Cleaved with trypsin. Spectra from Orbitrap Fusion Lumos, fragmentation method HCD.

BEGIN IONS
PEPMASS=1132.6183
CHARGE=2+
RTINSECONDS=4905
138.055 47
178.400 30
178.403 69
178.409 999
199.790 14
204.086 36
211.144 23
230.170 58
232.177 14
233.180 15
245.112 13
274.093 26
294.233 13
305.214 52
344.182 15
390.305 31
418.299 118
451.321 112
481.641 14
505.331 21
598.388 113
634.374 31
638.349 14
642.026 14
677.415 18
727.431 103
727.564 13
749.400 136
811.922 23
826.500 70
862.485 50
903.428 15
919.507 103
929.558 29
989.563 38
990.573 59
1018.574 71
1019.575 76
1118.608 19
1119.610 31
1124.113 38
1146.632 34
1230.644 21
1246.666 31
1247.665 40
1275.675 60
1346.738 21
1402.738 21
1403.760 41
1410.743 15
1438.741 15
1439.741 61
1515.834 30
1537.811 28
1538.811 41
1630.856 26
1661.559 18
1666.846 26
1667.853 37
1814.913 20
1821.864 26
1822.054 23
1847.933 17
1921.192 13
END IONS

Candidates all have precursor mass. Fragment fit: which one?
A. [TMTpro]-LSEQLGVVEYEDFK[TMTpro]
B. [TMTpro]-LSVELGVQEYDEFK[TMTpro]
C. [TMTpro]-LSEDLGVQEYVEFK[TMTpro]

C.

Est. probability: 99%
Explained peaks:
y1: 451.321
y2: 598.388
y3: 727.431
y4: 826.500
y5: 989.563
y6: 1118.608
y7: 1246.666
y10: 1515.834
y11: 1630.856
b1: 418.299
b2: 505.331
b3: 634.374
b4: 749.400
b5: 862.485
b6: 919.507
b7: 1018.574
b8: 1146.632
b9: 1275.675
b10: 1438.741
b11: 1537.811
b12: 1666.846
a1: 390.305
a7: 990.573
a10: 1410.743
precursor-NH3^2: 1124.113
whole tag: 305.214
b7 M+1: 1019.575
y7 M+1: 1247.665
b11 M+1: 1538.811
b12 M+1: 1667.853